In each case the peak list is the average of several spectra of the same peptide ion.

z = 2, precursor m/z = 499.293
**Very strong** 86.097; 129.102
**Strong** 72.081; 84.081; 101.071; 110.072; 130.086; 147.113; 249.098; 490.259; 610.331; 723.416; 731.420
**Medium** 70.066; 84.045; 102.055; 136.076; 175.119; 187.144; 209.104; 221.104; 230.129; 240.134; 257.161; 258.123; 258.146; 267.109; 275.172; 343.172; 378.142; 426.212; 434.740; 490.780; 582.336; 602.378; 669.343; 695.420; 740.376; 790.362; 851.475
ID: EGRPGIIQK
Est. probability: 99%
Modified residues: none; Chemical formula: C43H76N14O13; Explained intensity: 57%; Cleavages seen: 4 of 8; Protein: D-alanyl-D-alanine-carboxypeptidase/endopeptidase AmpH (ampH, P0AD70); Protein positions: 319-327; Protein's organism: Escherichia coli
Ion assignments: 86.10 [immonium L/I], 129.10 [y1-H2O+], 147.11 [y1+], 84.08 [immonium K-NH3], 723.42 [b7+], 610.33 [b6+], 101.07 [immonium Q], 130.09 [y1-NH3+], 258.15 [y2-NH3+], 695.42 [a7+], 84.05 [immonium E-H2O], 70.07 [immonium P], 851.48 [b8+], 490.78 [precursor-NH3++], 257.16 [y2-H2O+], 582.34 [a6+], 102.06 [a1+], 343.17 [b3+], 275.17 [y2+]

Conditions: Species: Escherichia coli. Fragmentation was done with HCD.